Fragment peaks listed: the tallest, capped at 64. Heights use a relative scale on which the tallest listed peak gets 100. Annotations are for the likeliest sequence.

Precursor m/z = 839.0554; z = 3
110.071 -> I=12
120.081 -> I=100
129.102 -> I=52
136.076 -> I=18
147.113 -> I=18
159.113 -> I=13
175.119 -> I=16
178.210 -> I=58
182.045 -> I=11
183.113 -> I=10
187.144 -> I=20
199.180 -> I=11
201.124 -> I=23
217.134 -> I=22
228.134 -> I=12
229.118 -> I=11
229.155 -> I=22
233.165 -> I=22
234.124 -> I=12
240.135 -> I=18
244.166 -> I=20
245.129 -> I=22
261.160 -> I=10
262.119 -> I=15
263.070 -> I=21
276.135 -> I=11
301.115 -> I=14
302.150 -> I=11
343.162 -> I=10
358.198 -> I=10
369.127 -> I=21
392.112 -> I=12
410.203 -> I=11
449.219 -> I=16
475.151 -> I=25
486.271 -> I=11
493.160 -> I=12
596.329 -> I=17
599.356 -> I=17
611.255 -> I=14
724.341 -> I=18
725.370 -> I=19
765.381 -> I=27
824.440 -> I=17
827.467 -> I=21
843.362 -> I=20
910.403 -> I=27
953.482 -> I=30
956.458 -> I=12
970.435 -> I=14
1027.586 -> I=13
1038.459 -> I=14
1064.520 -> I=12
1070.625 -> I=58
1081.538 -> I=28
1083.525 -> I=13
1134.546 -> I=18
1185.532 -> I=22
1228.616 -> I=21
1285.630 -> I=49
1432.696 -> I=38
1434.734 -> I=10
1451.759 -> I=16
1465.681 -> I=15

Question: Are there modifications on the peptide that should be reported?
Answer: Reportable modification: yes; acetylation on the N-terminus.

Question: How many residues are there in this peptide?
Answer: Length: 20 residues.

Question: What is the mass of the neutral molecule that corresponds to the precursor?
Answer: Neutral mass = 3 × (m/z − 1.00728) = 2514.144 Da.

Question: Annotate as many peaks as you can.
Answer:
y1 +R 175.119
y5 596.329
y6 +E 725.370
y7 +V 824.440
y8 +E 953.482
y9 +Q 1081.538
y10 +F 1228.616
y11 +G 1285.630
y12 +F 1432.696
y13++ +P 765.381
y9-NH3 1064.520
int(PFG) 302.150
int(FPFG) 449.219
immonium H 110.071
immonium F 120.081
immonium Y 136.076

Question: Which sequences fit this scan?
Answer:
#1 (+42.01)-FDIEYEFPFGFQEVEGIHNR, 0.99

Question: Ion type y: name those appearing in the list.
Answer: y1, y5, y6, y7, y8, y9, y10, y11, y12 and y13.